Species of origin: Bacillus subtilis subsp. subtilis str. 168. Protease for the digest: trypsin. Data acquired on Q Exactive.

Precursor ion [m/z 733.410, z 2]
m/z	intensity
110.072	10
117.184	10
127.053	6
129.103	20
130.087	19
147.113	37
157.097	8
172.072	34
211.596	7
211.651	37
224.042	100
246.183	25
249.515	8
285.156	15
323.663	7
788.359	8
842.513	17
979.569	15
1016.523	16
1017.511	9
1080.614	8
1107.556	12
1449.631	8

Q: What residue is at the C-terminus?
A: Lysine, K.

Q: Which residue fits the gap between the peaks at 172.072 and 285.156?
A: Gap: 113.084 | Match: leucine or isoleucine (L/I) | Residue mass: 113.084

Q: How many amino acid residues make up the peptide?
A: It contains 14 residues.

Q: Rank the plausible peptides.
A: GNITTHANIQGLVK
Reliability: 0.99
Competing matches: none in contention

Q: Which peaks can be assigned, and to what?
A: y1 = 147.113 | b2 = 172.072 | y2 = 246.183 | y1-H2O = 129.103 | y1-NH3 = 130.087 | y8 = 842.513 | y9 = 979.569 | b3 = 285.156 | b11 = 1107.556 | immonium H = 110.072 | y10 = 1080.614